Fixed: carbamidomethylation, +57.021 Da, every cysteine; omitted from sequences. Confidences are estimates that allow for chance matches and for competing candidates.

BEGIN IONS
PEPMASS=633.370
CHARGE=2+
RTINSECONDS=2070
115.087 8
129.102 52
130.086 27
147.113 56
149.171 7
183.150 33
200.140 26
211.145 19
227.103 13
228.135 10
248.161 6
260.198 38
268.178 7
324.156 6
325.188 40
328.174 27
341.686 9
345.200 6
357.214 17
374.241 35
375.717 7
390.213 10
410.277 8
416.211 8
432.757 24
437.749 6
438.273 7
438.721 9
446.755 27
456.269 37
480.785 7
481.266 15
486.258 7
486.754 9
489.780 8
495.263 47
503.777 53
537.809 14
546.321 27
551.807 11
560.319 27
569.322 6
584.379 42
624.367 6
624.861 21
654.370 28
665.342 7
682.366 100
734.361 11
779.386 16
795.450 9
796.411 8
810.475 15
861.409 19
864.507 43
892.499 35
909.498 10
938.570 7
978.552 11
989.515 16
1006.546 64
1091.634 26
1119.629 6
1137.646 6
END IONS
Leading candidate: GNRKPEPLNIK (99%)
Modifications: none
Calculated monoisotopic mass: 1264.7252 Da
Share of listed intensity explained: 80%
Cleavages seen: 8 of 10
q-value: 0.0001
From protein: YARHG domain-containing protein (HMPREF0397_1238, D5RDF3)
Location: 95-105
Protein's organism: Fusobacterium nucleatum
Order not shown by the fragments: G1-R3
Annotated peaks:
m/z 682.366: b(6)
m/z 1006.546: b(9)
m/z 147.113: y(1)
m/z 503.777: b(9)²⁺
m/z 129.102: y(1)-H2O
m/z 495.263: b(9)-NH3²⁺
m/z 864.507: a(8)
m/z 584.379: y(5)
m/z 325.188: int(PLN)
m/z 260.198: y(2)
m/z 456.269: b(4)
m/z 892.499: b(8)
m/z 374.241: y(3)
m/z 183.150: int(PL-CO)
m/z 654.370: a(6)
m/z 560.319: b(10)²⁺
m/z 328.174: b(3)
m/z 446.755: b(8)²⁺
m/z 130.086: y(1)-NH3
m/z 1091.634: a(10)
m/z 200.140: int(LN-CO)
m/z 624.861: prec-NH3²⁺
m/z 211.145: int(PL)
m/z 357.214: y(6)²⁺
m/z 989.515: b(9)-NH3
m/z 810.475: y(7)
m/z 227.103: int(PE)
m/z 978.552: a(9)
m/z 551.807: b(10)-NH3²⁺
m/z 228.135: int(LN)
m/z 390.213: b(7)²⁺
m/z 341.686: b(6)²⁺
m/z 438.273: int(PLNI)
m/z 938.570: y(8)
m/z 665.342: b(6)-NH3
m/z 437.749: b(8)-H2O²⁺
m/z 1119.629: b(10)
m/z 324.156: int(PEP)
m/z 624.367: prec-H2O²⁺

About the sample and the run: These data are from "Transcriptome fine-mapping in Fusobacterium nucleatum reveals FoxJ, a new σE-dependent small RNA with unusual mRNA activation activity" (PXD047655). Taxonomy: Fusobacterium nucleatum subsp. nucleatum ATCC 23726. Sample conditions: strain: ATCC 23726; material: cells; genome: NZ_CP028109.1. The protein sample was treated with trypsin for digestion. Instrument = Orbitrap Fusion; fragmentation = HCD.